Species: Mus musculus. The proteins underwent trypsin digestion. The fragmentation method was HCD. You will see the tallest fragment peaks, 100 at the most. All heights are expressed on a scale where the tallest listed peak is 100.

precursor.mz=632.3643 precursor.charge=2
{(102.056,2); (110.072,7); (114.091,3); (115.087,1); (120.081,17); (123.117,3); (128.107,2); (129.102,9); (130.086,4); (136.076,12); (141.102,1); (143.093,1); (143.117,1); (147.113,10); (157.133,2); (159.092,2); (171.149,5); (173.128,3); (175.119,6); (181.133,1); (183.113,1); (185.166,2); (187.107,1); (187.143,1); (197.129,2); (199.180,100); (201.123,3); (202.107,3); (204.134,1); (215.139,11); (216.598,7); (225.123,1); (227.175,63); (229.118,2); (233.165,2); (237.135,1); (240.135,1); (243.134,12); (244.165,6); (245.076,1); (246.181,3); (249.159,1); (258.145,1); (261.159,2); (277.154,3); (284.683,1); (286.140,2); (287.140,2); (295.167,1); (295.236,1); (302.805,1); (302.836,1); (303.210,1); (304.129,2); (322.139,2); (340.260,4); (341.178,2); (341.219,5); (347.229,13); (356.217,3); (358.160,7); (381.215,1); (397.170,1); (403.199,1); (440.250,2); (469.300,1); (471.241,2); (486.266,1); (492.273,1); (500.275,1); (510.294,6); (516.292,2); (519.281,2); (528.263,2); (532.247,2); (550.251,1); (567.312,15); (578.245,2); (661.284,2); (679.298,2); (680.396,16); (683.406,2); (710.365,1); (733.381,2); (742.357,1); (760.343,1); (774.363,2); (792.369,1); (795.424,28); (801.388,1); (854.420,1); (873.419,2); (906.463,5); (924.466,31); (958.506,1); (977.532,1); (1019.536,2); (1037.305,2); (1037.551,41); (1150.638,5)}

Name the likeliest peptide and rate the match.
- LLLEDLGYTVK [confident, 99%]

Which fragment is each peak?
102.056 -> imm. E, 129.102 -> y1-H2O, 130.086 -> y1-NH3, 136.076 -> imm. Y, 147.113 -> y1, 173.128 -> internal TV-CO, 183.113 -> internal TV-H2O, 199.180 -> a2, 201.123 -> internal TV, 215.139 -> internal LE-CO, 225.123 -> internal LE-H2O, 227.175 -> b2, 229.118 -> internal DL, 243.134 -> internal LE, 245.076 -> internal ED, 246.181 -> y2, 286.140 -> internal DLG, 304.129 -> internal GYT-H2O, 322.139 -> internal GYT, 340.260 -> b3, 347.229 -> y3, 356.217 -> internal LLE, 358.160 -> internal LED, 469.300 -> b4, 471.241 -> internal LLED, 510.294 -> y4, 519.281 -> y9^2, 567.312 -> y5, 680.396 -> y6, 795.424 -> y7, 906.463 -> y8-H2O, 924.466 -> y8, 1019.536 -> y9-H2O, 1037.551 -> y9, 1150.638 -> y10

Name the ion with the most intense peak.
Ion a2 is the peak at m/z 199.180: the first 2 residues (LL), charge 1+, minus CO.

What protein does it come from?
Caspase-1 (Casp1, P29452), residues 190 to 200.

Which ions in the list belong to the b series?
b2, b3 and b4.

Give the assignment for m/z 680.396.
mz=680.396; ion=y6; description=the last 6 residues (LGYTVK), charge 1+